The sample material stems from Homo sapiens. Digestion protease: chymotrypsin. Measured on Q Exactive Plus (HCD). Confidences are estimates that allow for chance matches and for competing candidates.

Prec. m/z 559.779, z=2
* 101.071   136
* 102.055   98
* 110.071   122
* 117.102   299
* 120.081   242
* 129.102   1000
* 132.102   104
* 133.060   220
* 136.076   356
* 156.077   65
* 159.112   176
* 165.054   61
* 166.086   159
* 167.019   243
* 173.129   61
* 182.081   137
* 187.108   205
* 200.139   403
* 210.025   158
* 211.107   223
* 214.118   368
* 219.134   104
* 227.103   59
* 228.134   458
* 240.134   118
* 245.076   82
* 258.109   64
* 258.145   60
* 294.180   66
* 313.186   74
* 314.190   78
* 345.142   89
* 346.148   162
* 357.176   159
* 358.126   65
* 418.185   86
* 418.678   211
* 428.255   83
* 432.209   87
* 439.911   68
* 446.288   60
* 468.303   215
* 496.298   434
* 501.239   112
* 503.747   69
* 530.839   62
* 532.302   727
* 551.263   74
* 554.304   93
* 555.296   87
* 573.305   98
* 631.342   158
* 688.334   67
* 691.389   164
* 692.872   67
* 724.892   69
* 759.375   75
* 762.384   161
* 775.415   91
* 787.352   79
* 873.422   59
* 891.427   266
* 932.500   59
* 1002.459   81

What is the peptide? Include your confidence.
VQEMAKLDAN
ID confidence: 99%

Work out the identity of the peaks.
immonium Q 101.071; immonium E 102.055; y(1)+ 133.060; a(2)+ 200.139; b(2)-NH3+ 211.107; b(2)+ 228.134; b(3)+ 357.176; y(4)+ 432.209; y(9)-H2O++ 501.239; parent-NH3++ 551.263; y(6)+ 631.342; y(7)+ 762.384; y(8)-H2O+ 873.422; y(8)+ 891.427; y(9)-NH3+ 1002.459

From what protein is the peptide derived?
Core histone macro-H2A.1 (MACROH2A1, O75367), residues 360 to 369.

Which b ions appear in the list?
b2 and b3.

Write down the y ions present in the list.
y1, y4, y6, y7 and y8.

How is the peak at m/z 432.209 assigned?
The signal at m/z 432.209 corresponds to y(4)+, namely the last 4 residues (LDAN), charge 1+.